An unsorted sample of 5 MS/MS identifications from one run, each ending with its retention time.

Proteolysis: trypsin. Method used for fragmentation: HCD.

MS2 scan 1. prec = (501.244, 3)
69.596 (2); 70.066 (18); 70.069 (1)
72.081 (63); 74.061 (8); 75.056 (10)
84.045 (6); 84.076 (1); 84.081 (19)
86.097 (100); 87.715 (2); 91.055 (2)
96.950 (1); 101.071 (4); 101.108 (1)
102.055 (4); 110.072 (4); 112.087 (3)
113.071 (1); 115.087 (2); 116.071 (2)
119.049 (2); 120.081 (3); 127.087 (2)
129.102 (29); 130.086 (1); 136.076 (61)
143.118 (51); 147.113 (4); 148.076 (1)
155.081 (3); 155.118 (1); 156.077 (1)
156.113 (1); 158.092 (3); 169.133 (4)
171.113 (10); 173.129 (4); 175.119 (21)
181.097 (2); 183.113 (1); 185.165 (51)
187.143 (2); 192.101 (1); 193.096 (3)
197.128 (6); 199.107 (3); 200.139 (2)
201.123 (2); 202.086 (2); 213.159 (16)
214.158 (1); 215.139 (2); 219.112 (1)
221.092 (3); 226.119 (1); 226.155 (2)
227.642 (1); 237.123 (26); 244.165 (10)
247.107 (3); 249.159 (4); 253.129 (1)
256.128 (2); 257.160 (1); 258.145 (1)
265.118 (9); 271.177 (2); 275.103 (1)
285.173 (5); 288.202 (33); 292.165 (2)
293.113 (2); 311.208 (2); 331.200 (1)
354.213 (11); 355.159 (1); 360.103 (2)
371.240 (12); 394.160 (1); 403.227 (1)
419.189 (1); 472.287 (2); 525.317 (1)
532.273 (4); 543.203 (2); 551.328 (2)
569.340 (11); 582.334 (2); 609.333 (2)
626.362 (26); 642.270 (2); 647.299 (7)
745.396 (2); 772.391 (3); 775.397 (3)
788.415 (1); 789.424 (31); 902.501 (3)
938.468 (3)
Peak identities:
ion	m/z
y1	175.119
y2	288.202
y3	403.227
y4	532.273
y5	647.299
y6	775.397
b2	171.113
y1-NH3	158.092
y2-NH3	271.177
a2	143.118
a3	244.165
DED internal	360.103
TYE internal	394.160
immonium T	74.061
immonium E-H2O	84.045
immonium K-NH3	84.081
immonium L/I	86.097
immonium K	101.108
immonium E	102.055
immonium R-NH3	112.087
immonium Y	136.076
Putative peptide: GITYEYKDEDLR (near certain)
Apparently also in the isolation window: VLYGPTPVR (2+, m/z 501.29): b2 213.159, y3 371.240, y4 472.287, y5 569.340, y6 626.362, y7 789.424
Recorded at 26.4 min

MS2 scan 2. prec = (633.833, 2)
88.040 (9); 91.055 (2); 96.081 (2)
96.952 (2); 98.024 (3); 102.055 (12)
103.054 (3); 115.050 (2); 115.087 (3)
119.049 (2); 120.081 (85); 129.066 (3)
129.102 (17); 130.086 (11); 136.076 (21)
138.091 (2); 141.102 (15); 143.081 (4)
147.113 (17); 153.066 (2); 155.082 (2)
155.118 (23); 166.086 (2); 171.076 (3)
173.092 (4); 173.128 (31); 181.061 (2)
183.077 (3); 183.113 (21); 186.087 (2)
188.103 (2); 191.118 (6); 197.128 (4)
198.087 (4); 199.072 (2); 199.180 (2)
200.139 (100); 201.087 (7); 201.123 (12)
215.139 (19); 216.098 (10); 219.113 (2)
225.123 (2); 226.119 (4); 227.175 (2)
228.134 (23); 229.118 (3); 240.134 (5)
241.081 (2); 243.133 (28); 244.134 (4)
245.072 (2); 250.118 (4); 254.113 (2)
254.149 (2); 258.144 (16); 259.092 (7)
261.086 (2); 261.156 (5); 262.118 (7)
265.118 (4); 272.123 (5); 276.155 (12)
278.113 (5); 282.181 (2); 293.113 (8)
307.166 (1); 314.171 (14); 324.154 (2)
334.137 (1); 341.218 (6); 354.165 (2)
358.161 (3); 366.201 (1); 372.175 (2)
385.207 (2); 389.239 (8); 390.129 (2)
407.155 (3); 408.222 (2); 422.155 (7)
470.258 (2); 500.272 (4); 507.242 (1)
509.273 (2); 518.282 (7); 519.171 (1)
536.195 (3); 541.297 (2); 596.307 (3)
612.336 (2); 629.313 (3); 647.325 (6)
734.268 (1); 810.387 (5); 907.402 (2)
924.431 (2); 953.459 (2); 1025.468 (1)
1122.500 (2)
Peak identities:
ion	m/z
y1	147.113
y2	261.156
y3	408.222
y4	509.273
y5	596.307
y8	953.459
b2	201.123
y1-H2O	129.102
y1-NH3	130.086
y2-NH3	244.134
b2-H2O	183.113
a2	173.128
LDE internal	358.161
immonium D	88.040
immonium E	102.055
immonium F	120.081
Putative peptide: SLLDELSTFNK (near certain)
Apparently also in the isolation window: NILEAAFNTNYEEIEK (3+, m/z 633.31): b2 228.134, y2 276.155, b3 341.218, y3 389.239, b4 470.258, y4 518.282, b5 541.297, b6 612.336, y5 647.325, y6 810.387, y7 924.431
Recorded at 61.4 min

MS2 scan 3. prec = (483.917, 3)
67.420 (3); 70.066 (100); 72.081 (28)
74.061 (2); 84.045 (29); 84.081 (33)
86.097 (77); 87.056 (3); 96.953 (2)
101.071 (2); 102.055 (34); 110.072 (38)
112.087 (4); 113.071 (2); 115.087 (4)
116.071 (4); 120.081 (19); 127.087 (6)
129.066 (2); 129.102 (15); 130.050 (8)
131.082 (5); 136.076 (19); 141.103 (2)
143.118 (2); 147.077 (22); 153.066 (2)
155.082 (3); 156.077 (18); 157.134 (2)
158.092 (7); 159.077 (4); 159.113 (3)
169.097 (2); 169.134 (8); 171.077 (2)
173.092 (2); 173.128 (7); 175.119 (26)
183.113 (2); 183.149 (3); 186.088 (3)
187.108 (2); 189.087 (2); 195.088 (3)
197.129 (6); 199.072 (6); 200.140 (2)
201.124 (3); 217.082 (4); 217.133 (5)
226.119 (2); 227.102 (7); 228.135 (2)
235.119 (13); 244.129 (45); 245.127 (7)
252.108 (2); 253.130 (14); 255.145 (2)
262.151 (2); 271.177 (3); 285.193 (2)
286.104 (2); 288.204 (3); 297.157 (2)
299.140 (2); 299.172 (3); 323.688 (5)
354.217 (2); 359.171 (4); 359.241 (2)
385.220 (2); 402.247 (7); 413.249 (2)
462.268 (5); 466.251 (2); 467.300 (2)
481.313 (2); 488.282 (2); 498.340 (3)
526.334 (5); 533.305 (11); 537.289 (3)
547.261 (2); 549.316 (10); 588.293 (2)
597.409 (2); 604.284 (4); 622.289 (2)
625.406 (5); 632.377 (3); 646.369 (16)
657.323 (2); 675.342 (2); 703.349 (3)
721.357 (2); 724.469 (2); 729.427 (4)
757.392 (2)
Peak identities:
ion	m/z
y1	175.119
y2	288.204
y3	402.247
y4	549.316
y5	646.369
y5++	323.688
b3	285.193
y1-NH3	158.092
y2-NH3	271.177
y3-NH3	385.220
b2-NH3	169.097
b4-H2O	354.217
b7-H2O	657.323
GVS-H2O internal	226.119
GVS internal	244.129
PFN internal	359.171
immonium P	70.066
immonium V	72.081
immonium E-H2O	84.045
immonium K-NH3	84.081
immonium L/I	86.097
immonium N	87.056
immonium E	102.055
immonium R-NH3	112.087
immonium F	120.081
Putative peptide: KGVSSESEPFNLR (near certain)
Recorded at 23.6 min

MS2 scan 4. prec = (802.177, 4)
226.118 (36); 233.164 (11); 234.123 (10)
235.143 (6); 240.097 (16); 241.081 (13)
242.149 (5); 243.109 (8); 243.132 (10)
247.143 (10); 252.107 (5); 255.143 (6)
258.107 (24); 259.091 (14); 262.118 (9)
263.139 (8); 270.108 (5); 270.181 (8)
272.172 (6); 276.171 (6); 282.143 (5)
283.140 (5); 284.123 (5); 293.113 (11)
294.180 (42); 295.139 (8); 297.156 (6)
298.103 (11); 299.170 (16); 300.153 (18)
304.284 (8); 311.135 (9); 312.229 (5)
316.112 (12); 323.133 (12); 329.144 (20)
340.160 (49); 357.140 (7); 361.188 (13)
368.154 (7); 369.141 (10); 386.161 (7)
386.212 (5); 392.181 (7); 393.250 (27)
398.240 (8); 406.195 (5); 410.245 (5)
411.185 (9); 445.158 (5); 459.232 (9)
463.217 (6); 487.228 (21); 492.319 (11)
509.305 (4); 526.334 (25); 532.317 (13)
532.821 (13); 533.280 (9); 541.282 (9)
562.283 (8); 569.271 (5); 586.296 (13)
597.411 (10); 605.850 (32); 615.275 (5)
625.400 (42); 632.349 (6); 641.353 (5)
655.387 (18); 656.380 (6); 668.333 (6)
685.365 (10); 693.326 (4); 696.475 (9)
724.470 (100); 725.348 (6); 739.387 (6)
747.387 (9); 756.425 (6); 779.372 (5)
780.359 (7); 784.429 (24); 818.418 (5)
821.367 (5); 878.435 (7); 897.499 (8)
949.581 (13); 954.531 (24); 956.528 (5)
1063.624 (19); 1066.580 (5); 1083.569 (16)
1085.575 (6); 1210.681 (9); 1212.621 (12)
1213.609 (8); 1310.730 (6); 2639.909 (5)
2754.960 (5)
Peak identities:
ion	m/z
y2	294.180
y3	393.250
y4	492.319
y5	655.387
y6	784.429
y7	897.499
y8	954.531
y9	1083.569
y10	1212.621
b5	526.334
b6	625.400
b7	724.470
b9	949.581
b10	1063.624
b10++	532.317
b11	1210.681
b11++	605.850
y2-H2O	276.171
y9-H2O++	533.280
b3-NH3	297.156
b4-NH3	410.245
b5-NH3	509.305
a6	597.411
a7	696.475
AGE-H2O internal	240.097
AGE internal	258.107
VVA internal	270.181
VAE-H2O internal	282.143
GEE-H2O internal	298.103
GQL internal	299.170
VAE internal	300.153
AEQ-H2O internal	311.135
LVV internal	312.229
GEE internal	316.112
AEQ internal	329.144
PQN internal	340.160
NFV internal	361.188
EYV internal	392.181
GQLV internal	398.240
LEY internal	406.195
GEEE internal	445.158
GLEY internal	463.217
PQNF internal	487.228
PQNFV internal	586.296
PQNFVV internal	685.365
b10++ isotope	532.821
Putative peptide: KGQLVVVPQNFVVAEQAGEEEGLEYVVFK (near certain)
Recorded at 77.2 min

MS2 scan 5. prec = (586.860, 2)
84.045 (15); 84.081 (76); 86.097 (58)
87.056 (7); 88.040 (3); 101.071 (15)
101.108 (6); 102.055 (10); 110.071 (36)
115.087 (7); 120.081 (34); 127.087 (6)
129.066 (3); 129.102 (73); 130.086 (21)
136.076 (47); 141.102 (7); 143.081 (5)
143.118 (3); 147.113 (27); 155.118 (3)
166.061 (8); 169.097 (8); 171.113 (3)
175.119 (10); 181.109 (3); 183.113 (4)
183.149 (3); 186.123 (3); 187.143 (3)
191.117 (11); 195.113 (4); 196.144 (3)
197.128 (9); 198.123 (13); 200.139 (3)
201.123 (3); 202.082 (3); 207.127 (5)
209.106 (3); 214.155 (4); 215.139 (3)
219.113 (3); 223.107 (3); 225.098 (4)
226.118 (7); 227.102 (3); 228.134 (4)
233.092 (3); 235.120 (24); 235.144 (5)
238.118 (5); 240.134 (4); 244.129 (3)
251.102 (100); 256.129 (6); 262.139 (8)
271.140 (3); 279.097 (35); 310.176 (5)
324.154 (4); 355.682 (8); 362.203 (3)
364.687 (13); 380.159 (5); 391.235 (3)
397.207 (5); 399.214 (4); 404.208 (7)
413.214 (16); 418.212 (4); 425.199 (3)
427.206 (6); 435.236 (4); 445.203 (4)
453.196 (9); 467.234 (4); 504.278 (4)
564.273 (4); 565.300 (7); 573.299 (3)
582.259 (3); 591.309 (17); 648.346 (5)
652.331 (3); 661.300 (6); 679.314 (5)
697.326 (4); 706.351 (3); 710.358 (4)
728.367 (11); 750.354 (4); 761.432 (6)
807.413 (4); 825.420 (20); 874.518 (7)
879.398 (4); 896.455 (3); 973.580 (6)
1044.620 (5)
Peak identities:
ion	m/z
y1	175.119
y3	435.236
y5	648.346
y6	761.432
y7	874.518
y8	973.580
y9	1044.620
b2	200.139
y3-NH3	418.212
b2-NH3	183.113
a1	101.108
immonium K-NH3	84.081
immonium L/I	86.097
immonium N	87.056
immonium Y	136.076
Putative peptide: KAVLINVPYR (near certain)
Apparently also in the isolation window: AFAHPPEELNSPASYK (3+, m/z 586.62): y1 147.113, b2 219.113, y2 310.176, y3 397.207, b4 427.206, y5 565.300, y6 652.331, b7 750.354, b8 879.398
Recorded at 28.9 min